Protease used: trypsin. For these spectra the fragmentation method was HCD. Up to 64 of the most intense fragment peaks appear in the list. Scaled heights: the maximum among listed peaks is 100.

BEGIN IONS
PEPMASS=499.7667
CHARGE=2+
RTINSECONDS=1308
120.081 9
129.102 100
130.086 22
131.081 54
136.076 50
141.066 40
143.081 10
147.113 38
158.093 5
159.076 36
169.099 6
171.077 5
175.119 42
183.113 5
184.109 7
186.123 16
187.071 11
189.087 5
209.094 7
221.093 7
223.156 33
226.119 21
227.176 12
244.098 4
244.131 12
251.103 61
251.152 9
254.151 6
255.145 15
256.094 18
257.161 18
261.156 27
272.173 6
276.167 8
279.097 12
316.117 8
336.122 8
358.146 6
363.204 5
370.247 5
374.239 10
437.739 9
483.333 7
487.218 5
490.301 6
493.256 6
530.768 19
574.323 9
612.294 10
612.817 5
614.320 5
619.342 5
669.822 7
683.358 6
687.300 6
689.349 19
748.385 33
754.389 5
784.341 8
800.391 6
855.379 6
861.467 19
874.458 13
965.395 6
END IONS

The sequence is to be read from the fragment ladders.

Neutral precursor mass: 997.519 Da, from m/z 499.7667 at charge 2+.

Reading the y ions from the C-terminus, with water plus a proton (19.018) as the start:
y1 175.119: +156.101 = R
y2 276.167: +101.048 = T
y4 490.301: +214.134 = perhaps L/I + T (order unknown)
y5 619.342: +129.041 = E
y6 748.385: +129.043 = E
y7 861.467: +113.082 = L/I
Last y -> MH+ (whole peptide): 137.06 = H

These steps get as far as HLEE[214.134]TR, leaving the gaps open. Each L may be isoleucine.

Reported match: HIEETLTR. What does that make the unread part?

The gap of 214.134 is TL, calculated 214.132.
The peptide's calculated mass is 997.519 Da.

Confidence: 99%
Identified fragments: 158.093 is y1-NH3; 175.119 is y1; 223.156 is a2; 251.152 is b2; 276.167 is y2; 490.301 is y4; 619.342 is y5; 748.385 is y6; 861.467 is y7